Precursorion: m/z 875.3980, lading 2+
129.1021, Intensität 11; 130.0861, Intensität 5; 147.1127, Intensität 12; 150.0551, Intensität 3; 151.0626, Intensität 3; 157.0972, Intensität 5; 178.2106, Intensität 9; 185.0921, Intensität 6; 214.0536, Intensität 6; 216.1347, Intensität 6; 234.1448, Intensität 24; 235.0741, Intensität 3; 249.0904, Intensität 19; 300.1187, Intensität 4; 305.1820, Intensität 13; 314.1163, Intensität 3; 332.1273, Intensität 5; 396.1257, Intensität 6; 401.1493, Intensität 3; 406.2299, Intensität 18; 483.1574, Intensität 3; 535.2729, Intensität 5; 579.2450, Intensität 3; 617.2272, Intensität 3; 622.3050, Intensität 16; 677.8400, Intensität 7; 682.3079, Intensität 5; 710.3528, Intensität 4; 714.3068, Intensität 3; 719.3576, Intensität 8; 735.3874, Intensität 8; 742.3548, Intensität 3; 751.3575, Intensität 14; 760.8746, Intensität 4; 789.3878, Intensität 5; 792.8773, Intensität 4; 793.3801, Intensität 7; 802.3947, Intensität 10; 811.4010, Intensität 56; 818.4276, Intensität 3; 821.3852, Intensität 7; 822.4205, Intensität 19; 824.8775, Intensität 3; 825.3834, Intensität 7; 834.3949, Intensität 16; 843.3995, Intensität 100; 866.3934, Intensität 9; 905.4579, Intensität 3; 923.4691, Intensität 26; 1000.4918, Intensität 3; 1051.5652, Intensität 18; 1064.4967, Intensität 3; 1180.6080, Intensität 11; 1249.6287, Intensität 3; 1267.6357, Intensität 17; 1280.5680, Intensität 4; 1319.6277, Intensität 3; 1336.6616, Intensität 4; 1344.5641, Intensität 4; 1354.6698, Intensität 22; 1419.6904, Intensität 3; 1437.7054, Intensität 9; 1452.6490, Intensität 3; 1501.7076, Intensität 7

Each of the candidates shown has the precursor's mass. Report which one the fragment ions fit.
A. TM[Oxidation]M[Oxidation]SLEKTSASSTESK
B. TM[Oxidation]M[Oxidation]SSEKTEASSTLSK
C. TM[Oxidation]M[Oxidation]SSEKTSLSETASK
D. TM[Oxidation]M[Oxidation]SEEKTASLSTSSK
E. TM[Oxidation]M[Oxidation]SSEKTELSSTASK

(C)
How many b and y ions does each candidate match? 11 for A, 15 for B, 21 for C, 11 for D and 18 for E.

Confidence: 99%
Ions assigned: 147.1127 [y1]; 234.1448 [y2]; 305.1820 [y3]; 406.2299 [y4]; 535.2729 [y5]; 622.3050 [y6]; 735.3874 [y7]; 822.4205 [y8]; 923.4691 [y9]; 1051.5652 [y10]; 1180.6080 [y11]; 1267.6357 [y12]; 1354.6698 [y13]; 677.8400 [y13^2]; 1501.7076 [y14]; 751.3575 [y14^2]; 824.8775 [y15^2]; 249.0904 [b2]; 396.1257 [b3]; 483.1574 [b4]; 1344.5641 [b12]; 129.1021 [y1-H2O]; 130.0861 [y1-NH3]; 216.1347 [y2-H2O]; 905.4579 [y9-H2O]; 1249.6287 [y12-H2O]; 1336.6616 [y13-H2O]; 1437.7054 [y14-CH4SO]; 719.3576 [y14-CH4SO^2]; 742.3548 [y14-H2O^2]; 792.8773 [y15-CH4SO^2]; 185.0921 [b2-CH4SO]; 332.1273 [b3-CH4SO]; 1064.4967 [b10-CH4SO]; 1280.5680 [b12-CH4SO]; 714.3068 [b13-H2O^2]; 1452.6490 [b14-CH4SO]; 843.3995 [precursor-CH4SO^2]; 866.3934 [precursor-H2O^2]; 235.0741 [internal M[Oxidation]S]; 793.3801 [y15-CH4SO^2 13C]